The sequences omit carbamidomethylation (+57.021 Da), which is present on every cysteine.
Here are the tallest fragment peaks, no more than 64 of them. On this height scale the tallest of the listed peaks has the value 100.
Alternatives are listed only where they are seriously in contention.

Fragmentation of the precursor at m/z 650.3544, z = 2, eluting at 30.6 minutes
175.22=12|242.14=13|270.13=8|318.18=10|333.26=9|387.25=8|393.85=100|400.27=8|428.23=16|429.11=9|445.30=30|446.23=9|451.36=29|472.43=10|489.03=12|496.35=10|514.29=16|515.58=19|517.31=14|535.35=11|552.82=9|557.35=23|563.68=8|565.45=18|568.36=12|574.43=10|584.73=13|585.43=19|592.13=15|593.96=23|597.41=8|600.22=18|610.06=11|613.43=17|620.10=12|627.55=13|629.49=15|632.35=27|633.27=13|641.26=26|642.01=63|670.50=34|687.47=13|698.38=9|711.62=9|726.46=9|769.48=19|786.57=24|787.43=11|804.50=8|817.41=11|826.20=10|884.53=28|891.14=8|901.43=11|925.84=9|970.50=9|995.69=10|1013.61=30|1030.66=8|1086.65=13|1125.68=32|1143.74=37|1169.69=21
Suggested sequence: LGVEDVLENRR
Chance of being right: 99%
Modifications: none | Calculated mass: 1298.6943 Da | Precursor error: -0.0 ppm | Observed mass: 1298.694 Da | Residues the ladder does not order: N9-R10
What each peak is: y1 +R at 175.22 | y3 +NR at 445.30 | y4 +E at 574.43 | y5 +L at 687.47 | y6 +V at 786.57 | y6 2+ at 393.85 | y7 +D at 901.43 | y7 2+ at 451.36 | y8 +E at 1030.66 | y9 2+ +V at 565.45 | y10 2+ +G at 593.96 | b3 +LGV at 270.13 | b5 +ED at 514.29 | b6 +V at 613.43 | b7 +L at 726.46 | b10 +ENR at 1125.68 | y4-NH3 at 557.35 | y6-NH3 at 769.48 | y7-NH3 at 884.53 | y8-NH3 at 1013.61 | y10-NH3 at 1169.69 | b5-H2O at 496.35 | y3 M+1 at 446.23 | y6 M+1 at 787.43

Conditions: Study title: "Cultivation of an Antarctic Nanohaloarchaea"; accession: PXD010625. Conditions of this sample: run type: fraction series; organism: Candidatus Nanohaloarchaeum antarcticus with Halorubrum lacusprofundi (enrichment co-culture); material: cells (whole cell protein extract); extract: SDS-PAGE gel slice, in-gel trypsin digest; fraction: gel slice 175-315 kDa. Cleaved with trypsin. Instrument = Orbitrap Fusion Lumos. Expect fragment mass errors of up to 0.5 m/z.